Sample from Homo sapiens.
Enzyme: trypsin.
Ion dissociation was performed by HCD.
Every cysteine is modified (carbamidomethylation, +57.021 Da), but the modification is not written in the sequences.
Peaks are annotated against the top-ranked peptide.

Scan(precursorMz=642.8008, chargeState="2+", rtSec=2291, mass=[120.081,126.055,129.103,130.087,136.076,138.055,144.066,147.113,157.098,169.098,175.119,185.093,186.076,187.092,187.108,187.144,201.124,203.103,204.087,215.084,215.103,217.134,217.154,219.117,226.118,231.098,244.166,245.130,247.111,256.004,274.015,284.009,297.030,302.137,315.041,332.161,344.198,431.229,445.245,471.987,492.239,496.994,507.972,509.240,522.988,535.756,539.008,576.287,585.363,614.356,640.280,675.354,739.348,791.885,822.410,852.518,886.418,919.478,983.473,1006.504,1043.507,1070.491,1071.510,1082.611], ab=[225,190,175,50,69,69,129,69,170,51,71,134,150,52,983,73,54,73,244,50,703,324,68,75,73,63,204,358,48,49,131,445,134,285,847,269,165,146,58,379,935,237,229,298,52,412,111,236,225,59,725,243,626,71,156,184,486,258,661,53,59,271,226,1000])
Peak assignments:
147.113  y1+ +K
509.240  y4+ +SM(ox)Q
640.280  y5+ +M
739.348  y6+ +V
886.418  y7+ +F
983.473  y8+ +P
492.239  y8++
535.756  y9++ +S
215.103  b2+ +DV
302.137  b3+ +S
129.103  y1-H2O+
130.087  y1-NH3+
445.245  y4-CH4SO+
675.354  y6-CH4SO+
919.478  y8-CH4SO+
1006.504  y9-CH4SO+
576.287  y10-H2O++
187.108  a2+
157.098  internal SP-CO
185.093  internal SP
217.134  internal PF-CO
245.130  internal PF
332.161  internal SPF
344.198  internal PFV
431.229  internal VSPF
120.081  imm. F
Proposed sequence: DVSPFVMSM(ox)QK - almost certain, 98%
Chemical formula: C55H89N13O18S2 | Calculated monoisotopic mass: 1283.5890 Da | Precursor error: -1.5 ppm | Share of listed intensity explained: 58% | Source protein: SANT and BTB domain regulator of class switch recombination (SANBR, Q6NSI8) | Taxon: Homo sapiens | Observed mass: 1283.587 Da | Order taken from the database: D1-V2, S8-Q10